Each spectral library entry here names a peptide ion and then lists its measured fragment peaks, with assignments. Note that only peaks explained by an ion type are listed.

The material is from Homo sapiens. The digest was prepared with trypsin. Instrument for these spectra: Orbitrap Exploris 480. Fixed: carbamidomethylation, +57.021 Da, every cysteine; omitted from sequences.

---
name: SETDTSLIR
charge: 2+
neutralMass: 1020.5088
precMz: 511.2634
mz: [102.055,175.119,189.087,199.071,217.082,288.203,318.129,394.219,401.288,403.225,488.320,502.257,589.367,704.395,787.428,805.442,916.472]
rel_int: [57,104,607,34,548,57,55,95,44,28,145,235,305,330,67,999,35]
ann: ["Imm-E","y1","a2","b2-H2O","b2","y2","b3","y7-H2O²⁺","y3","y7²⁺","y4","p-H2O²⁺","y5","y6","y7-H2O","y7","y8-H2O"]
Reliability: 99%

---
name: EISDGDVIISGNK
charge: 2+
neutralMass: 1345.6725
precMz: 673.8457
mz: [102.055,129.102,147.113,175.071,201.124,203.066,215.139,225.124,243.134,260.089,261.156,288.082,312.156,318.177,375.115,388.186,405.210,427.182,484.201,518.294,552.781,599.231,631.379,664.838,698.300,716.309,730.448,811.385,829.398,845.476,902.495,1017.522,1104.554]
rel_int: [49,107,42,29,23,76,999,119,198,40,38,37,100,94,117,22,444,46,36,364,29,165,427,28,105,33,206,48,27,105,321,231,972]
ann: ["a1","y1-H2O","y1","internal-SD-CO","internal-IS","internal-SD","a2","b2-H2O","b2","internal-SDG","y2","internal-DGD","b3-H2O","y3","internal-SDGD","y4-NH3","y4","b4-H2O","b5-H2O","y5","y11²⁺","b6-H2O","y6","p-H2O²⁺","b7-H2O","b7","y7","b8-H2O","b8","y8","y9","y10","y11"]
Reliability: 99%

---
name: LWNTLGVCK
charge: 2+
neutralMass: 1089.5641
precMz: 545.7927
mz: [129.102,130.086,133.043,147.113,159.092,216.097,272.176,289.133,300.171,301.129,307.144,317.129,329.182,386.205,406.212,414.213,463.233,480.241,480.735,489.248,497.252,515.261,536.783,537.280,576.318,659.352,677.366,773.399,774.386,791.409,960.468,977.489]
rel_int: [58,25,21,60,114,28,386,23,323,33,231,23,17,42,39,41,261,20,124,54,26,22,32,40,186,20,238,89,150,999,43,201]
ann: ["y1-H2O","y1-NH3","Imm-C(cam)","y1","Imm-W","internal-NT","a2","y2-H2O","b2","internal-WN","y2","internal-GVC","internal-NTL","internal-NTLG","y3","b3","y4","y8-H2O²⁺","y8-NH3²⁺","y8²⁺","b4-H2O","b4","p-H2O²⁺","p-NH3²⁺","y5","y6-H2O","y6","y7-H2O","y7-NH3","y7","y8-NH3","y8"]
Reliability: 99%